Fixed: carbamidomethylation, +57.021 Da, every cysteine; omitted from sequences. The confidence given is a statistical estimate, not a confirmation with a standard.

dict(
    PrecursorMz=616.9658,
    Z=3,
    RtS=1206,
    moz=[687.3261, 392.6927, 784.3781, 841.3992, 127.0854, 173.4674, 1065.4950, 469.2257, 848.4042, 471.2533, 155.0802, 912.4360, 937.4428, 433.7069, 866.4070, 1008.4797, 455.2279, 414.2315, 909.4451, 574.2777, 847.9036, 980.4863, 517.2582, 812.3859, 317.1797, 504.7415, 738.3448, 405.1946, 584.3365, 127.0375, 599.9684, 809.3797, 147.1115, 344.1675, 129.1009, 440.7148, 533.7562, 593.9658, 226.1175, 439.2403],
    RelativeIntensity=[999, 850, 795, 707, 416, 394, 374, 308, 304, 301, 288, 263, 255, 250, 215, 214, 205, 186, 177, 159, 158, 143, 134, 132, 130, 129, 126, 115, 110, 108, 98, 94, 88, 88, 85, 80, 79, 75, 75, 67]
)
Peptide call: GPAGRP[Oxidation]GEAGAAGPP[Oxidation]GPSGEK
Estimated probability: 0.70
Could also be: n/a
Ion assignments: y7 at 687.33, y8^2+ at 392.69, y8 at 784.38, y9 at 841.40, a2 at 127.09, b13 at 1065.50, b11^2+ at 469.23, b10-H2O at 848.40, b2 at 155.08, y10 at 912.44, b11 at 937.44, b10^2+ at 433.71, b10 at 866.41, b12 at 1008.48, a11 at 909.45, y6 at 574.28, y19^2+ at 847.90, a12 at 980.49, y5 at 517.26, y18^2+ at 812.39, b12^2+ at 504.74, b8 at 738.34, b9^2+ at 405.19, b9 at 809.38, y1 at 147.11, y7^2+ at 344.17, y1-H2O at 129.10, b3 at 226.12, b5 at 439.24

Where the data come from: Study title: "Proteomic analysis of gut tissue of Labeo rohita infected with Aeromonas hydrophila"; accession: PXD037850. Taxonomy: Labeo rohita. Digestion protease: trypsin. Instrument used: Orbitrap Fusion. Fragmentation used: HCD.